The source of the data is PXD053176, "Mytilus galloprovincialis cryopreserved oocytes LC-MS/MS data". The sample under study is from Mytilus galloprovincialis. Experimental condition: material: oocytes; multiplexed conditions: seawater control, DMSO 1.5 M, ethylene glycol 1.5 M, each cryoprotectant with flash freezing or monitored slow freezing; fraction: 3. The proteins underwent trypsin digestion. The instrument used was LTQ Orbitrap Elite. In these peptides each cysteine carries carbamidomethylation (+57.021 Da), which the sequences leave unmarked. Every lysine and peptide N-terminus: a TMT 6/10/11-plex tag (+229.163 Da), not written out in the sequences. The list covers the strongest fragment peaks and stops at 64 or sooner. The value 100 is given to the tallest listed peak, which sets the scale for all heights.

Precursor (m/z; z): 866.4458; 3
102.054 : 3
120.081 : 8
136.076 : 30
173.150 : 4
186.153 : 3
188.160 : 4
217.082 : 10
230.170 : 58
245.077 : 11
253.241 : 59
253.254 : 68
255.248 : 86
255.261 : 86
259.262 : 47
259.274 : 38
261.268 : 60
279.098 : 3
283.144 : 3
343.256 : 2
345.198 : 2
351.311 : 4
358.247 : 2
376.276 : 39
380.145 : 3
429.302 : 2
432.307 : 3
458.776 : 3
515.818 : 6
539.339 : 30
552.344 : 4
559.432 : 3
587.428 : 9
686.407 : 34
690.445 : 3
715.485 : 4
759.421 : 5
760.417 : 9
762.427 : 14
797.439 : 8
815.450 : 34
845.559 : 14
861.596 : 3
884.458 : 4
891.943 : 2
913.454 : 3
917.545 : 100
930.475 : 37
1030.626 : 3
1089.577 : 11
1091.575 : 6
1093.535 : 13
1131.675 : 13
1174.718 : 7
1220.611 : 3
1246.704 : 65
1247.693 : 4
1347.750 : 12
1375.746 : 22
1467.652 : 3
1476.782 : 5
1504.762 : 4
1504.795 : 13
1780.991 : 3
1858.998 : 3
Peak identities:
376.276: y1
539.339: y2
686.407: y3
815.450: y4
930.475: y5
1093.535: y6
587.428: b1
715.485: b2
358.247: b2++
917.545: b4
1030.626: b5
515.818: b5++
1131.675: b6
1246.704: b7
1375.746: b8
1504.795: b9
891.943: b11++
797.439: y4-H2O
913.454: y5-NH3
559.432: a1
1347.750: a8
217.082: TD internal
245.077: DE internal
279.098: YN(deam) internal
102.054: immonium E
120.081: immonium F
136.076: immonium Y
230.170: cleaved tag
Peptide: KQSDITDEEYN(deam)EFYK
Estimated probability: 99%
Runners-up: n/a
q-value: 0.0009 | Protein: Heat shock protein 90kDa beta (MGAL_10B072105, A0A8B6BR27) | Protein's organism: Mytilus galloprovincialis | Observed mass: 2596.316 Da